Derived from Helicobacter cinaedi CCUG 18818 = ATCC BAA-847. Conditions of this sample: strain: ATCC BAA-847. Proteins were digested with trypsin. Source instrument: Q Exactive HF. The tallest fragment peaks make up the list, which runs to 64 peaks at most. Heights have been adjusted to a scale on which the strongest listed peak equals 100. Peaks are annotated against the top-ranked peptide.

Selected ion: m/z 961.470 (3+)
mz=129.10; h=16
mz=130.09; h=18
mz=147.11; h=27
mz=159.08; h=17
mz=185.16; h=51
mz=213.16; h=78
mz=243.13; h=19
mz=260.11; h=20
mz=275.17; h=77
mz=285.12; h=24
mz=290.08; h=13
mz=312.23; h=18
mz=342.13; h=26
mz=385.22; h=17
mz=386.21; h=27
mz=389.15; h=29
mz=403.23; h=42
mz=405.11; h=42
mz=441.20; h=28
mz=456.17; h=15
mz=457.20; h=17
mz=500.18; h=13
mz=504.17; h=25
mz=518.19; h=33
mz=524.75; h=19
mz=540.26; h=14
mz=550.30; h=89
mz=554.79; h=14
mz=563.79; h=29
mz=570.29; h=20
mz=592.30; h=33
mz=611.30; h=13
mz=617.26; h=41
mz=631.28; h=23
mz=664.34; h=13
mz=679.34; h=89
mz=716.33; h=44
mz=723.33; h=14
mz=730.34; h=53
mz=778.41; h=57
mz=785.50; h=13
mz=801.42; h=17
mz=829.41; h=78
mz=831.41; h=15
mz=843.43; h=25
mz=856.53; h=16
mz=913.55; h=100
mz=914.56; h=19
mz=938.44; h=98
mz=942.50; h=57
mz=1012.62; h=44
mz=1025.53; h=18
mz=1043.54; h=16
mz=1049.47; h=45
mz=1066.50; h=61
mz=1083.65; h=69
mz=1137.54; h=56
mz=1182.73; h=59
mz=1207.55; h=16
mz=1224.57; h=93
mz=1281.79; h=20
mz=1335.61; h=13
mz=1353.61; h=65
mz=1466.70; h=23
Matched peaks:
147.11	y1 +K
275.17	y3 +GA
403.23	y4 +Q
550.30	y5 +F
679.34	y6 +E
778.41	y7 +V
938.44	y8 +C(cam)
1066.50	y9 +Q
1137.54	y10 +A
1224.57	y11 +S
1353.61	y12 +E
1466.70	y13 +L
213.16	b2 +VL
312.23	b3 +V
716.33	b6 +C(cam)ED
829.41	b7 +I
942.50	b8 +I
1043.54	b9 +T
129.10	y1-18
130.09	y1-17
385.22	y4-18
1049.47	y9-17
524.75	y9-18(2+)
1207.55	y11-17
1025.53	b9-18
185.16	a2
801.42	a7
159.08	int. TG
243.13	int. LE
260.11	int. VC(cam)
290.08	int. C(cam)E
389.15	int. VC(cam)E
405.11	int. C(cam)ED
504.17	int. VC(cam)ED
518.19	int. C(cam)EDI
Top candidate: VLVC(cam)EDIITTGGSALESAQC(cam)VEFQGAK
ID confidence: high, 99%
Theoretical neutral mass: 2881.3838 Da
Intensity explained: 65%
Cleavages seen: 18 of 26
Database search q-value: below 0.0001
Protein: Orotate phosphoribosyltransferase (pyrE, A0AAI8MM08)
Neutral mass: 2881.388 Da
Order not fixed by the main ion series: V1-L2, C4-D6, T10-A14, G25-A26